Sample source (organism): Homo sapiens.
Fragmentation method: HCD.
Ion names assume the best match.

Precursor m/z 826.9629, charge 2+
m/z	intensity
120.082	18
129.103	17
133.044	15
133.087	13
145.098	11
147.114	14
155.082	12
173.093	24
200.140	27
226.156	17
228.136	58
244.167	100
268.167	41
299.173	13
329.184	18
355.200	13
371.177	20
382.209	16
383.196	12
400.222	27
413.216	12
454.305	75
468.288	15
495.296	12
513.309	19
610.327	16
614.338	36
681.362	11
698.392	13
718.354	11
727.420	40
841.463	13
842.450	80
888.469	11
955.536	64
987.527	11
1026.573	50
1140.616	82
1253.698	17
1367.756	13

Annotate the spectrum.
147.114 y(1) | 244.167 y(2) | 454.305 y(4) | 614.338 y(5) | 727.420 y(6) | 842.450 y(7) | 955.536 y(8) | 1026.573 y(9) | 1140.616 y(10) | 1253.698 y(11) | 1367.756 y(12) | 173.093 b(2) | 400.222 b(4) | 513.309 b(5) | 698.392 b(7) | 129.103 y(1)-H2O | 226.156 y(2)-H2O | 413.216 y(7)-NH3^2 | 155.082 b(2)-H2O | 268.167 b(3)-H2O | 382.209 b(4)-H2O | 383.196 b(4)-NH3 | 495.296 b(5)-H2O | 610.327 b(6)-NH3 | 681.362 b(7)-NH3 | 145.098 a(2) | 200.140 LN-CO internal | 228.136 LN internal | 299.173 LNA internal | 329.184 TLN internal | 371.177 LC[+57.0215]P internal | 133.044 imm(C(cam))

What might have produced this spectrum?
- ATLNLNAIN[+0.9840]LC[+57.0215]PLPK (secure)